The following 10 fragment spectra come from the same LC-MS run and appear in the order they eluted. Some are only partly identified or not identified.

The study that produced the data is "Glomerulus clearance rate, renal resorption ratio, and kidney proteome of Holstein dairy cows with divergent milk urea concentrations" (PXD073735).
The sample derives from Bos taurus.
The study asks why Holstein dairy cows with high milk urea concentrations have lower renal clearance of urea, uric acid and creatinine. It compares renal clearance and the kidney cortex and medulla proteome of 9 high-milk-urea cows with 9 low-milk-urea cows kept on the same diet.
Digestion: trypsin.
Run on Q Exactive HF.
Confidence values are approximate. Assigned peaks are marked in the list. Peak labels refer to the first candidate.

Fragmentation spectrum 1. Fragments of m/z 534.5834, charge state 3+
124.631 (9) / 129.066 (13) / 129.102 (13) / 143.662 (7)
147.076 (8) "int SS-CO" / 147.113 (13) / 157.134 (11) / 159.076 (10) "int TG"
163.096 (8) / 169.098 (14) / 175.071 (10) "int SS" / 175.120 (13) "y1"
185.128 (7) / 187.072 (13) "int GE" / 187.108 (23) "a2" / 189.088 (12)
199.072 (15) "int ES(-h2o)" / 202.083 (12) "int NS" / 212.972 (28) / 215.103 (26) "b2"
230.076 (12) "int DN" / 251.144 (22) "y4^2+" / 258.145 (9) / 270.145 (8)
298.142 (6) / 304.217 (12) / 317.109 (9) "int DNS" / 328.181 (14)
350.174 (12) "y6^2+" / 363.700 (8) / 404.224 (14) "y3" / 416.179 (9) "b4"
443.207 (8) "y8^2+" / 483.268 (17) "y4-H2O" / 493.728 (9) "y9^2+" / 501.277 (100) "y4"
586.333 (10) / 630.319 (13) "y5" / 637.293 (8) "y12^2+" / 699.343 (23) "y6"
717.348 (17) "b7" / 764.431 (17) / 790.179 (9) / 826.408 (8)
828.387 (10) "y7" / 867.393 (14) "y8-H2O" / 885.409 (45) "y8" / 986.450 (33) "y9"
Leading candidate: VDNSSLTGES(-h2o)EPQTR [65%] or VDNSSLTGE(-h2o)SEPQTR [20%]
The fragments leave the site open.

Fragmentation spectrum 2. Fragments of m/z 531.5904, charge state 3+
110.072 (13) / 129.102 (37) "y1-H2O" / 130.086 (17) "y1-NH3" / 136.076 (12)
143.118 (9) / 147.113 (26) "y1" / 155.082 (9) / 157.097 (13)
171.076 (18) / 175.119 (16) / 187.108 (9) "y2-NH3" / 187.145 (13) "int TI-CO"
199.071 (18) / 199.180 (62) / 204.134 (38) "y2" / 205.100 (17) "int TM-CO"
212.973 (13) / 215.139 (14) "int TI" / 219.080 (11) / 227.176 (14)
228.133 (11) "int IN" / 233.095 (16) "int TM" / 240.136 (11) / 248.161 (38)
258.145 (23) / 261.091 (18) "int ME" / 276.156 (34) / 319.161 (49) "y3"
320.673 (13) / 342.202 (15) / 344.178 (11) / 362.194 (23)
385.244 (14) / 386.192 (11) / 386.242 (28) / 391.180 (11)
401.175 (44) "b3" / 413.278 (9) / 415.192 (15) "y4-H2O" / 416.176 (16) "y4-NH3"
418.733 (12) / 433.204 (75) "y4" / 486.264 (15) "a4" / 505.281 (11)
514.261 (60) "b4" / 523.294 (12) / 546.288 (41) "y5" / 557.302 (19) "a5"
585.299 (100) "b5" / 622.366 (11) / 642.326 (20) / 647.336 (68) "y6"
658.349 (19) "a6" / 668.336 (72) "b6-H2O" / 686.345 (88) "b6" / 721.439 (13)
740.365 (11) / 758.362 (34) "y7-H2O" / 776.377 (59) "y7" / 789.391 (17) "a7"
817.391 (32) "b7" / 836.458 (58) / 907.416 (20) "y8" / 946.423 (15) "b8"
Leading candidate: RDEIATMETINN(deam)GK [99%]

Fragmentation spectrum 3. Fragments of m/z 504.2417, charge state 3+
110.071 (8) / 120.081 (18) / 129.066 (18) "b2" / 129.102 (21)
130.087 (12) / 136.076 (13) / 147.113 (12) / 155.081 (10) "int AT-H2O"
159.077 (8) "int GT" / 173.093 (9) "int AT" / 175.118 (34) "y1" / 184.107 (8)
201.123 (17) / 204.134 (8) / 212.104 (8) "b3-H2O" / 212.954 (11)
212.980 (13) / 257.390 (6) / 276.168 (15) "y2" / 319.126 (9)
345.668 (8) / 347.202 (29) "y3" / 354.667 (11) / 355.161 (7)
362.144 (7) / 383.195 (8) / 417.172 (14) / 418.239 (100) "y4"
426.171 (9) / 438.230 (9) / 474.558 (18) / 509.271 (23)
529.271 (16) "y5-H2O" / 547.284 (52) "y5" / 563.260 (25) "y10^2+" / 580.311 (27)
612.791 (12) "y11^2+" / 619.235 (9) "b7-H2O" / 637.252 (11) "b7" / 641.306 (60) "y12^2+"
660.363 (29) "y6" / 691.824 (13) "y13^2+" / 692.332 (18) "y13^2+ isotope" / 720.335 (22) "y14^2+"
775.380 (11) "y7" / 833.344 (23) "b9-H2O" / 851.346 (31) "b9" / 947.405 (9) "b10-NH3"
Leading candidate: AGTGVDNVDLEAATR with a sodium ion in place of a proton (+21.982 Da); the site is not settled [90%]

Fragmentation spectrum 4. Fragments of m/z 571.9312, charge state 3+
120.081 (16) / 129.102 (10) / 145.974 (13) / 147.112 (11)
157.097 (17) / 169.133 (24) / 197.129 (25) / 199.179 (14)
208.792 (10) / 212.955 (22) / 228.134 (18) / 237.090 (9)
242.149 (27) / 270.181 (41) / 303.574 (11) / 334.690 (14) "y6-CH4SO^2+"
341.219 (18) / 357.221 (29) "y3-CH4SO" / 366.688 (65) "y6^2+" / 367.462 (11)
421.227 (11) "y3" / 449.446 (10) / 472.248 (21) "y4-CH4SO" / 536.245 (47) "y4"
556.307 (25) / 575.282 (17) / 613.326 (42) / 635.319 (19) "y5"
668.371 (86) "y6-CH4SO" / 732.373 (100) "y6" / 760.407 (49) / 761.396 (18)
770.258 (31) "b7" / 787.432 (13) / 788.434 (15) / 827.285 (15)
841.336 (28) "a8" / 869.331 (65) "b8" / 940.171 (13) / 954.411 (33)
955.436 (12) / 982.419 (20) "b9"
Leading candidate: GAEEMETVIPVDVM(ox)R with a sodium ion in place of a proton (+21.982 Da); the site is not settled [40%]

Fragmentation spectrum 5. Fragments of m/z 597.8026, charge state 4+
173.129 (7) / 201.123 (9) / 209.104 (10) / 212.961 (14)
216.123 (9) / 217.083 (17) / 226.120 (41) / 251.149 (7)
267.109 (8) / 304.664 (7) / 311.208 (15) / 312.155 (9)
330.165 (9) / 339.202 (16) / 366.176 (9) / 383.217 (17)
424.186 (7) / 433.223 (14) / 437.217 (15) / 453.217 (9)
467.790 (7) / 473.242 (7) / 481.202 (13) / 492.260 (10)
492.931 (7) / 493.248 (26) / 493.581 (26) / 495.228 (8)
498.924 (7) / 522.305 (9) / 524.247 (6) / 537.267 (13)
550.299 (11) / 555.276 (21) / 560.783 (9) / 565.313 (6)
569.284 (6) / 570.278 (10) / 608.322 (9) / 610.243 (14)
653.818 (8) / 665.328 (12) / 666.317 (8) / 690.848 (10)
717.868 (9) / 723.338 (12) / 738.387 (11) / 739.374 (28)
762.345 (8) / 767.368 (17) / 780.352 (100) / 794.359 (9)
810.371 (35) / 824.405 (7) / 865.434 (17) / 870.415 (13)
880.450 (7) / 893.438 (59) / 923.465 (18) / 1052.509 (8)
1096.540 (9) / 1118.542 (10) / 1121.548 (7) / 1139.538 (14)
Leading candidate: unassigned

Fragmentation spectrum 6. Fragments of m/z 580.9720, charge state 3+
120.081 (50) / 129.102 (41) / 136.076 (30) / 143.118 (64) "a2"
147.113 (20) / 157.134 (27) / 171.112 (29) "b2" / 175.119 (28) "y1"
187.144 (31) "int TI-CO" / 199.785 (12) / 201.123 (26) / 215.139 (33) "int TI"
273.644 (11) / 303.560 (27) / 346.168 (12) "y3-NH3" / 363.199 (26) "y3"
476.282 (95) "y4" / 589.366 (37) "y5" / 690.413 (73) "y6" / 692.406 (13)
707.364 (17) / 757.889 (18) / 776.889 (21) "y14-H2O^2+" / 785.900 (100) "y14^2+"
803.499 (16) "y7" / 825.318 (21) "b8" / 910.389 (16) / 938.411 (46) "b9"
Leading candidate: GLGTDEETILTLLTSR, carrying a sodium ion in place of a proton (+21.982 Da) at an undetermined site [90%]

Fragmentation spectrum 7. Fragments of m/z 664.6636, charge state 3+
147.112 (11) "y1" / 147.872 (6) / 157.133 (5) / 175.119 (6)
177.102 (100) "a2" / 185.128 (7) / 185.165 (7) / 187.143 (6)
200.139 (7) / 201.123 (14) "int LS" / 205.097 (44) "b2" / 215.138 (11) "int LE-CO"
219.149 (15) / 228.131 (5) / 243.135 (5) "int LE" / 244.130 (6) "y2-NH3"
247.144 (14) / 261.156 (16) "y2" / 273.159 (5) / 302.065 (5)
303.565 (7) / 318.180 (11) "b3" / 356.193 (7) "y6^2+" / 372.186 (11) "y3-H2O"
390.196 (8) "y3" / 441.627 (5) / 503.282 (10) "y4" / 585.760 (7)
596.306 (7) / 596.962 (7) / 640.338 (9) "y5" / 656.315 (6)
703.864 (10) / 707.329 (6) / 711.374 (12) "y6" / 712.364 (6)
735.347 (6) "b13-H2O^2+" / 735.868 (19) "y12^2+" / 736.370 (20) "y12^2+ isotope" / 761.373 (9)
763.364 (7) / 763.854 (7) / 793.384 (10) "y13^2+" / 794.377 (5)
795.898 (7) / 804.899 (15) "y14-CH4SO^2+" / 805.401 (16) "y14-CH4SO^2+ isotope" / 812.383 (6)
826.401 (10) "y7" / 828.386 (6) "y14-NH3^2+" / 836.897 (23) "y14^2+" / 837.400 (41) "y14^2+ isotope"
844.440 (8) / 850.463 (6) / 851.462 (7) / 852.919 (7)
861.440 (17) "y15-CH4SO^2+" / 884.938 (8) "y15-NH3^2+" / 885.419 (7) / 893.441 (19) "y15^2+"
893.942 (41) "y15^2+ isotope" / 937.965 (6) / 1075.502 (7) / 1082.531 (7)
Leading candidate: GFLSDLRDM(ox)LDAHLENK at M+2 [99%]

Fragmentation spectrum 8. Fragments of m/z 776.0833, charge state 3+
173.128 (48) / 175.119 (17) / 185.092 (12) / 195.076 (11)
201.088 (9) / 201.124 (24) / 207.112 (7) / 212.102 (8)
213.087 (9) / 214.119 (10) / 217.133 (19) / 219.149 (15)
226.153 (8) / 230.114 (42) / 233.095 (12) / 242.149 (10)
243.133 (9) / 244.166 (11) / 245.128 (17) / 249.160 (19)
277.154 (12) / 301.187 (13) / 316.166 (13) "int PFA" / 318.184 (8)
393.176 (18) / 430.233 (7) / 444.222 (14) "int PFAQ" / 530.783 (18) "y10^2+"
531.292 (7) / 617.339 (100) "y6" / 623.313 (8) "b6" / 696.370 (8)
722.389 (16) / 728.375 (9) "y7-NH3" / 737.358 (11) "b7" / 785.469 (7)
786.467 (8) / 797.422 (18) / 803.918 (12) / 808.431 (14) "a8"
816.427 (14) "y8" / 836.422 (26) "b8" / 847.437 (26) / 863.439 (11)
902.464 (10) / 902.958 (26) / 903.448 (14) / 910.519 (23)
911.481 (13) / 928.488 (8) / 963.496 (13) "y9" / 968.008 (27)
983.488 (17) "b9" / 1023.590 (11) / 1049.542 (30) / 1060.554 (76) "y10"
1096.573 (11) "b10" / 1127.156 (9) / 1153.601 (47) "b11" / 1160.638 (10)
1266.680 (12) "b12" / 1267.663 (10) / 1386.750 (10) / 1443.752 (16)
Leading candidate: GTDHLVNVFLGIPFAQPPLGPH [90%]

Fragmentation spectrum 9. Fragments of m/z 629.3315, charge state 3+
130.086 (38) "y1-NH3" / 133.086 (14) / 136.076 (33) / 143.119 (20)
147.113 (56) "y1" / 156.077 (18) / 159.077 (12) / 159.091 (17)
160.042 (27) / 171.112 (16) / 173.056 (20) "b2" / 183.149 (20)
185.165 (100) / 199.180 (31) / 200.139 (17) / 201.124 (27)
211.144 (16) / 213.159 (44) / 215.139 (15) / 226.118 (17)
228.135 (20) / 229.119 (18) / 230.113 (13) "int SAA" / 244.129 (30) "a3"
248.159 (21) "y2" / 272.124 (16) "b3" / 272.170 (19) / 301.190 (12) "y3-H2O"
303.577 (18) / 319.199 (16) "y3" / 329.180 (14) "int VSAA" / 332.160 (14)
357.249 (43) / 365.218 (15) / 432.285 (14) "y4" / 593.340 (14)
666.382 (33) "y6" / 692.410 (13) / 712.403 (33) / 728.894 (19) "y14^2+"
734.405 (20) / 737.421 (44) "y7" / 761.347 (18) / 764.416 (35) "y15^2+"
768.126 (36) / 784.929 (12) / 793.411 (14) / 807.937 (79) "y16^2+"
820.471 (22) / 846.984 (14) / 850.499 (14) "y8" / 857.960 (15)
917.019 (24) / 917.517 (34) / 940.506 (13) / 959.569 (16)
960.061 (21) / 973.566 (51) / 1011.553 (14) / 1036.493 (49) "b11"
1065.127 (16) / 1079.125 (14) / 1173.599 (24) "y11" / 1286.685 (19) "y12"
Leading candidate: DGVSAAVITAELASFLATK, carrying a sodium ion in place of a proton (+21.982 Da) at an undetermined site [90%]

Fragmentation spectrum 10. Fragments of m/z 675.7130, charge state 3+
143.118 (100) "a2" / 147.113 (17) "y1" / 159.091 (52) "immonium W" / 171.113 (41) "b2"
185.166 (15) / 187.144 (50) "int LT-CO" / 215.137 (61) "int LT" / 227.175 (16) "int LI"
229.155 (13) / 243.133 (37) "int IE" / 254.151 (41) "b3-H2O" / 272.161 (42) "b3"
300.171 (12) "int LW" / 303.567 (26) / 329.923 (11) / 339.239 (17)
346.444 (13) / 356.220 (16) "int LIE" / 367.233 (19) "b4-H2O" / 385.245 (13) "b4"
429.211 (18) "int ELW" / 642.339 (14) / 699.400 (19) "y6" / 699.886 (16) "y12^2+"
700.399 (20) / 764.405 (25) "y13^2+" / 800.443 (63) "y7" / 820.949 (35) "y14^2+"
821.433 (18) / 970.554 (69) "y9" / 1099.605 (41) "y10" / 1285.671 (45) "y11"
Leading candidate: GLTLIELWEGLTVD(-h2o)DIKK [40%] or GLTLIELWEGLTVDD(-h2o)IKK [40%]
The fragments leave the site open.